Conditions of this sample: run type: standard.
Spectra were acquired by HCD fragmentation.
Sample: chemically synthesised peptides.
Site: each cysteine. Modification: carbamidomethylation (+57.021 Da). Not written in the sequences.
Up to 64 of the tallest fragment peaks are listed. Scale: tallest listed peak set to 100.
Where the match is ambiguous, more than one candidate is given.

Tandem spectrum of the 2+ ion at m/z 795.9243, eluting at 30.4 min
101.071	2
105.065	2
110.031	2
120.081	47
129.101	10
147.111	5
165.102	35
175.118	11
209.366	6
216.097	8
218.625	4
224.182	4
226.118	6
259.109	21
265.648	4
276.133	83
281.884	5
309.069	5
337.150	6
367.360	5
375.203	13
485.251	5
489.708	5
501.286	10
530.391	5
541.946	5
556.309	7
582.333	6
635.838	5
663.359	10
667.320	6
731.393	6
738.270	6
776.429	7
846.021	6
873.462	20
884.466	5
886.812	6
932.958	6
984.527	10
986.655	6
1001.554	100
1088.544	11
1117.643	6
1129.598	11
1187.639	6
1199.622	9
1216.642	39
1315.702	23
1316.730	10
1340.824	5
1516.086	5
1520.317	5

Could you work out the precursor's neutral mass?
M = (m/z − 1.00728) × 2 = 1589.834 Da.

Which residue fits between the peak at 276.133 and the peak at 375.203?
With a residue mass of 99.068, valine (V) matches the gap of 99.070.

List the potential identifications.
FQVSQPQISRICK
Conf.: 99%

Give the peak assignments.
ion	m/z
immonium Q	101.071
immonium F	120.081
y1-H2O	129.101
y1	147.111
SQ internal	216.097
QP internal	226.118
b2-NH3	259.109
b2	276.133
b3	375.203
y8²⁺	501.286
y9-H2O²⁺	556.309
PQISR internal	582.333
y5	663.359
y6	776.429
y8-NH3	984.527
y8	1001.554
y9	1129.598
y10-NH3	1199.622
y10	1216.642
y11	1315.702